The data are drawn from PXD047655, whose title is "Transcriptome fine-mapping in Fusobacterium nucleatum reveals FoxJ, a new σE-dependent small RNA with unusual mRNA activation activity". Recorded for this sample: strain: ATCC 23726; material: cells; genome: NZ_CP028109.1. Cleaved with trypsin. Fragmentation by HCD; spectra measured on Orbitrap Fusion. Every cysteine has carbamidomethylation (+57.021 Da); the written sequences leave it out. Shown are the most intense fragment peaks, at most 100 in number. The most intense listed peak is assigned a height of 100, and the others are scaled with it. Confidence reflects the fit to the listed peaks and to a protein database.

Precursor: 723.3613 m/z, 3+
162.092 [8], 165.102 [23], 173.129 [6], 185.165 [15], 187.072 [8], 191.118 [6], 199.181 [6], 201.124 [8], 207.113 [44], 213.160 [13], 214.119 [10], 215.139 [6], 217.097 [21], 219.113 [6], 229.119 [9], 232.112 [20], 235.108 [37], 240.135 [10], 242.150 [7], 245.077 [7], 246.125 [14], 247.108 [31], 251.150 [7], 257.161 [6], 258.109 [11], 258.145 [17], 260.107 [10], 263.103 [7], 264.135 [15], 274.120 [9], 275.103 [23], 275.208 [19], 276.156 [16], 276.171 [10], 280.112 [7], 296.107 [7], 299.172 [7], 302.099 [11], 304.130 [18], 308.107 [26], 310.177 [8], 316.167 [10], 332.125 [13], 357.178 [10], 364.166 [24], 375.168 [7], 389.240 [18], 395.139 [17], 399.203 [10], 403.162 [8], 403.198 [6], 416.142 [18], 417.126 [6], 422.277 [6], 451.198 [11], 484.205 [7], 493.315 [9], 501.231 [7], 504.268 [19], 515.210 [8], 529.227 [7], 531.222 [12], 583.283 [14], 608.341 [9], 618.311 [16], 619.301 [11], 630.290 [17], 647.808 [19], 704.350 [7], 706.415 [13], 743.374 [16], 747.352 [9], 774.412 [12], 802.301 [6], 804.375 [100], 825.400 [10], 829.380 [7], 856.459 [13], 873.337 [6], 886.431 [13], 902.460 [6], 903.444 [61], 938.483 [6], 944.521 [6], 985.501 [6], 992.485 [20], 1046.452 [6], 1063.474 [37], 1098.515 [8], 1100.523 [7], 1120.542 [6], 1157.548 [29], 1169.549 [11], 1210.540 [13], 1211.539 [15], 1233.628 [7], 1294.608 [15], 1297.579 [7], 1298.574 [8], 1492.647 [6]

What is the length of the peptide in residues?
It contains 19 residues.

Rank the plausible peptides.
QYGAEVILHGDVYDDAFKK
Match probability: 99%

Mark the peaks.
y2 +KK at 275.208, y3 +F at 422.277, y4 +A at 493.315, y5 +D at 608.341, y7 +YD at 886.431, y8 +V at 985.501, y9 +D at 1100.523, y10 +G at 1157.548, y11 +H at 1294.608, y11++ at 647.808, y12++ +L at 704.350, b2-H2O at 274.120, b2-NH3 at 275.103, b3-NH3 at 332.125, b4-NH3 at 403.162, b5-H2O at 531.222, b6-H2O at 630.290, b7-H2O at 743.374, b8-H2O at 856.459, b11-H2O++ at 583.283, b15-H2O++ at 829.380, a2 at 264.135, GAE internal at 258.109, DDA internal at 302.099, GAEV internal at 357.178
Likely interfering peptide: FSFCVGENDIEK/2 at m/z 722.82, with b2 at 235.108, y2 at 276.156, y3 at 389.240, y4 at 504.268, y5 at 618.311, y6 at 747.352, y7 at 804.375, y8 at 903.444, y9 at 1063.474, y10 at 1210.540, y11 at 1297.579